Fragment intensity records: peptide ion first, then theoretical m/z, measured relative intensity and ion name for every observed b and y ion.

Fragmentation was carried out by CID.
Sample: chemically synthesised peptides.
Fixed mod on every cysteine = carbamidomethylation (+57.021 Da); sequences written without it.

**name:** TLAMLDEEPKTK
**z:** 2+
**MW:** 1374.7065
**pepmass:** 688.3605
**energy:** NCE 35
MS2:
picco 215.139: 13 <b(2)>
picco 286.176: 29 <b(3)>
picco 366.200: 2 <y(6)^2+>
picco 376.255: 2 <y(3)>
picco 417.217: 11 <b(4)>
picco 423.714: 4 <y(7)^2+>
picco 473.308: 35 <y(4)>
picco 480.256: 9 <y(8)^2+>
picco 530.301: 7 <b(5)>
picco 545.776: 25 <y(9)^2+>
picco 564.784: 2 <b(10)^2+>
picco 581.295: 100 <y(10)^2+>
picco 602.351: 19 <y(5)>
picco 615.308: 4 <b(11)^2+>
picco 637.837: 11 <y(11)^2+>
picco 645.328: 16 <b(6)>
picco 731.393: 45 <y(6)>
picco 774.370: 4 <b(7)>
picco 846.420: 74 <y(7)>
picco 903.413: 14 <b(8)>
picco 959.504: 60 <y(8)>
picco 1000.466: 1 <b(9)>
picco 1090.545: 31 <y(9)>
picco 1161.582: 36 <y(10)>
picco 1229.608: 7 <b(11)>

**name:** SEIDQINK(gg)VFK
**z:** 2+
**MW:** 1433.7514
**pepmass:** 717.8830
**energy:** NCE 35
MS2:
picco 217.082: 11 <b(2)>
picco 294.181: 24 <y(2)>
picco 330.166: 9 <b(3)>
picco 393.250: 21 <y(3)>
picco 445.193: 12 <b(4)>
picco 495.790: 8 <y(7)^2+>
picco 553.304: 22 <y(8)^2+>
picco 571.296: 2 <b(9)^2+>
picco 573.251: 13 <b(5)>
picco 609.846: 95 <y(9)^2+>
picco 635.388: 26 <y(4)>
picco 674.367: 4 <y(10)^2+>
picco 686.336: 24 <b(6)>
picco 749.430: 100 <y(5)>
picco 800.378: 6 <b(7)>
picco 862.515: 58 <y(6)>
picco 990.573: 37 <y(7)>
picco 1042.516: 16 <b(8)>
picco 1105.600: 58 <y(8)>
picco 1141.585: 27 <b(9)>
picco 1218.684: 11 <y(9)>
picco 1288.653: 24 <b(10)>

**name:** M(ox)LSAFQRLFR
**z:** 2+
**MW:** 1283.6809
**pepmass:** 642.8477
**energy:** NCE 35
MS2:
picco 261.127: 40 <b(2)>
picco 322.187: 24 <y(2)>
picco 348.159: 12 <b(3)>
picco 419.196: 8 <b(4)>
picco 425.716: 16 <b(7)^2+>
picco 433.753: 8 <y(6)^2+>
picco 435.271: 60 <y(3)>
picco 469.272: 40 <y(7)^2+>
picco 482.258: 20 <b(8)^2+>
picco 512.788: 40 <y(8)^2+>
picco 555.792: 28 <b(9)^2+>
picco 566.264: 12 <b(5)>
picco 569.330: 44 <y(9)^2+>
picco 591.373: 28 <y(4)>
picco 694.323: 4 <b(6)>
picco 719.431: 12 <y(5)>
picco 850.424: 60 <b(7)>
picco 866.500: 24 <y(6)>
picco 963.508: 28 <b(8)>
picco 1024.569: 20 <y(8)>
picco 1110.576: 100 <b(9)>
picco 1137.653: 24 <y(9)>

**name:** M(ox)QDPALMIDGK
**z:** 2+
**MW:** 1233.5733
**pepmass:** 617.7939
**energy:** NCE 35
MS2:
picco 204.134: 7 <y(2)>
picco 276.101: 25 <b(2)>
picco 282.147: 5 <y(5)^2+>
picco 319.161: 17 <y(3)>
picco 374.207: 4 <y(7)^2+>
picco 391.128: 38 <b(3)>
picco 422.733: 10 <y(8)^2+>
picco 432.245: 33 <y(4)>
picco 480.247: 2 <y(9)^2+>
picco 488.181: 2 <b(4)>
picco 559.218: 10 <b(5)>
picco 563.286: 38 <y(5)>
picco 672.302: 17 <b(6)>
picco 676.370: 12 <y(6)>
picco 747.407: 3 <y(7)>
picco 803.343: 24 <b(7)>
picco 844.460: 100 <y(8)>
picco 916.427: 20 <b(8)>
picco 959.487: 59 <y(9)>
picco 1031.454: 12 <b(9)>
picco 1087.545: 3 <y(10)>
picco 1088.475: 4 <b(10)>